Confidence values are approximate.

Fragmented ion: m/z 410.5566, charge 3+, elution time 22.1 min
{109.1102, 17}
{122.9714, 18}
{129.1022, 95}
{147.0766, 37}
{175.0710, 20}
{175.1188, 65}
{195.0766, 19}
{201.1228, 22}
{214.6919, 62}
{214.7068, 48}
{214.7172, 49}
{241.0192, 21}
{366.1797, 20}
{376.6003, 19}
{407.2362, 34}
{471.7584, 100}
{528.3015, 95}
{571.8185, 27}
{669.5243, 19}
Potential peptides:
#1 SSLEKEPQRR | secure
Modified residues: none
Formula: C50H88N18O18
Calculated monoisotopic mass: 1228.6524 Da
Error: -3.6 ppm
Source protein: Cullin-7 (Cul7, Q8VE73)
Organism: Mus musculus
Residues the ladder does not order: K5-R9
Labelled peaks:
y1 175.1188
y6^2+ 407.2362
y7^2+ 471.7584
y8^2+ 528.3015
y9^2+ 571.8185
b2 175.0710
a2 147.0766
int(SL) 201.1228

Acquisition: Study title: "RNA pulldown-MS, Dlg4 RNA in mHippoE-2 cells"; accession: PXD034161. The sample was sourced from Mus musculus. The study seeks RNA-binding proteins that prefer m6A-modified RNA, using a biotinylated RNA bait from a known m6A site in the Dlg4 (PSD-95) mRNA 3'-UTR. Lysates of a mouse hippocampal cell line were pulled down with m6A-RNA, unmodified A-RNA or no RNA, and the eluates were compared by proteomics. Experimental condition: strain: mHippoE-2; material: hippocampal cell line lysate; extract: RNA pulldown, streptavidin-agarose, biotin elution. Protein cleavage by trypsin. Instrument | Q Exactive HF.